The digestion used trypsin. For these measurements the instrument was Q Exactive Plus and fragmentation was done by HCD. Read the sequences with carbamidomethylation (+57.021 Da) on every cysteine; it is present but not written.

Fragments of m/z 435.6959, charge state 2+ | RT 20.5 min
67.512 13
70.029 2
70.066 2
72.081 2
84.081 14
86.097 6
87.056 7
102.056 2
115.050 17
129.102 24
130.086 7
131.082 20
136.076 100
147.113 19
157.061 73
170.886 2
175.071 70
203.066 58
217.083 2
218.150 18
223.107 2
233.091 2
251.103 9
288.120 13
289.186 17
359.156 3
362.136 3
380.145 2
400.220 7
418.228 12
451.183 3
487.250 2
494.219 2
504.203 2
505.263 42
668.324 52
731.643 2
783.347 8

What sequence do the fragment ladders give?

Since the precursor at m/z 435.6959 has charge 2+, its neutral mass is 869.377 Da.

From a start of water plus a proton (19.018), the y ions read from the C-terminal end:
y1 147.113: +128.095 = K
y2 218.150: +71.037 = A
y3 289.186: +71.036 = A
y4 418.228: +129.042 = E
y5 505.263: +87.035 = S
y6 668.324: +163.061 = Y
y7 783.347: +115.023 = D
Last y ion to MH+: 87.04 = S

Peptide matched to the spectrum: SDYSEAAK, computed mass 869.377 Da.

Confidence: confident, 99%
Fragment assignments:
84.081  imm(K-17)
102.056  imm(E)
129.102  y1-18
130.086  y1-17
136.076  imm(Y)
147.113  y1
175.071  a2
203.066  b2
217.083  internal SE
218.150  y2
223.107  internal YS-28
233.091  internal YS-18
251.103  internal YS
288.120  internal SEA
289.186  y3
359.156  internal SEAA
362.136  internal YSE-18
380.145  internal YSE
400.220  y4-18
418.228  y4
451.183  internal YSEA
487.250  y5-18
505.263  y5
668.324  y6
783.347  y7